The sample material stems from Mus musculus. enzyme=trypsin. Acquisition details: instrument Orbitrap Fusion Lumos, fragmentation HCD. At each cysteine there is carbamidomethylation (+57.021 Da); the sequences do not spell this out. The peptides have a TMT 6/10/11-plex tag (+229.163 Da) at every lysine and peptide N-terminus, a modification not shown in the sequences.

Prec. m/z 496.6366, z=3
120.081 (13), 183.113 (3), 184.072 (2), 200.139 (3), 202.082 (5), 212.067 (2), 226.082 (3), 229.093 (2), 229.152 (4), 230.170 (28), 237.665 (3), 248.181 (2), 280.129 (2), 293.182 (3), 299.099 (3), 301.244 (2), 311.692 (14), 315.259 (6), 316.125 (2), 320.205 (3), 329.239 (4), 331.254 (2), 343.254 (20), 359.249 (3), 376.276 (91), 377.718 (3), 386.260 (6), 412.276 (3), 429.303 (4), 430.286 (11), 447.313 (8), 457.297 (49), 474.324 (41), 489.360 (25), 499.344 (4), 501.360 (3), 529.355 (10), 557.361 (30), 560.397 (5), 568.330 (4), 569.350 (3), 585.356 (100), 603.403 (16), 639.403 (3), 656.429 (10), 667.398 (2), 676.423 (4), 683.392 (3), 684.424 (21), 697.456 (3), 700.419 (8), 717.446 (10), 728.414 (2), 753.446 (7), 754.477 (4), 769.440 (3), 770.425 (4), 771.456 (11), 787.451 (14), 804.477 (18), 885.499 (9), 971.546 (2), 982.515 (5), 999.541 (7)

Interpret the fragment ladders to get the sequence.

In neutral form, the 3+ precursor at m/z 496.6366 has a mass of 1486.888 Da.

y ions: C-terminus first, starting mass water plus a proton (19.018):
y1 376.276: +357.258 = K(+229.16)
y2 489.360: +113.084 = L/I
y3 603.403: +114.043 = N
y4 717.446: +114.043 = N
y5 804.477: +87.031 = S
MH+ minus the last y ion: 683.42 = an unread stretch

Beginning at a proton (1.007), read the b ions from the N-terminus:
b1 343.254: +342.247 = L/I with the terminal +229.16
b2 457.297: +114.043 = N
b3 585.356: +128.059 = Q
b4 684.424: +99.068 = V
b5 771.456: +87.032 = S
b6 885.499: +114.043 = N
b7 999.541: +114.042 = N
The last b ion falls 470.34 short of MH+ minus water, which corresponds to a gap, perhaps K(+229.16) + L/I

Peptide matched to the spectrum: LNQVSNNIK, computed mass 1486.887 Da. The steps do not tell L from I, so the letters chosen there are not shown by the ladders.

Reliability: 0.99
Assigned peaks: SN-H2O internal 184.072, SN internal 202.082, NN internal 229.093, cleaved tag 230.170, a1 315.259, SNN internal 316.125, b1 343.254, y1-NH3 359.249, y1 376.276, a2 429.303, b2 457.297, y2 489.360, a3 557.361, b3-NH3 568.330, b3 585.356, y3 603.403, a4 656.429, b4-NH3 667.398, b4 684.424, y4-NH3 700.419, y4 717.446, b5-H2O 753.446, b5 771.456, y5-NH3 787.451, y5 804.477, b6 885.499, a7 971.546, b7-NH3 982.515, b7 999.541
Another precursor seems to contribute: VTVFAEGCHGHLAK, 4+, precursor 496.78. Ions: b2 430.286, y2 447.313, b3 529.355, y3 560.397, b4 676.423, y4 697.456, y5 754.477